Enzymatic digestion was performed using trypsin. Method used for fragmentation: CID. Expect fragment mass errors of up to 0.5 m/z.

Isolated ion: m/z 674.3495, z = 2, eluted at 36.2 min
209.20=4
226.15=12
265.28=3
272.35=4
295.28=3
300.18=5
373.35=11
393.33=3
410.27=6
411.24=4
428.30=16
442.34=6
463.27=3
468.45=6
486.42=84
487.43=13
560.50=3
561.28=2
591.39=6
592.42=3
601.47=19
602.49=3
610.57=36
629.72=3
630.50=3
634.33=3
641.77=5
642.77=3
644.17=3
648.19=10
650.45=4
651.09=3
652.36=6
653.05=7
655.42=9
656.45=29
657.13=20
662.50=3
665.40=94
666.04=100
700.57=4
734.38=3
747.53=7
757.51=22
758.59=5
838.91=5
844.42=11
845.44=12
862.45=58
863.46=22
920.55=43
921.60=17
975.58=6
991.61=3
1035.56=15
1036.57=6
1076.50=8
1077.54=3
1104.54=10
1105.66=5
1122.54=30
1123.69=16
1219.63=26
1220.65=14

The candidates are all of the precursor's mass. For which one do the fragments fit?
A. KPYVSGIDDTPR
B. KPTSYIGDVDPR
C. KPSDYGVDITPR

(C)
Tally of matched b and y ions: 9 for A, 11 for B and 20 for C.

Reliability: 99%
Explained peaks: b(2)-NH3 = 209.20, b(2) = 226.15, y(2) = 272.35, b(3)-H2O = 295.28, y(3) = 373.35, b(4)-H2O = 410.27, b(4) = 428.30, y(4) = 486.42, y(4) isotope = 487.43, b(5) = 591.39, b(5) isotope = 592.42, y(5) = 601.47, y(5) isotope = 602.49, y(11) 2+ = 610.57, p-H2O 2+ = 665.40, y(6) = 700.57, b(7) = 747.53, y(7) = 757.51, y(7) isotope = 758.59, b(8)-H2O = 844.42, b(8)-NH3 = 845.44, b(8) = 862.45, b(8) isotope = 863.46, y(8) = 920.55, y(8) isotope = 921.60, b(9) = 975.58, y(9) = 1035.56, y(9) isotope = 1036.57, b(10) = 1076.50, b(10) isotope = 1077.54, y(10)-H2O = 1104.54, y(10) = 1122.54, y(10) isotope = 1123.69, y(11) = 1219.63, y(11) isotope = 1220.65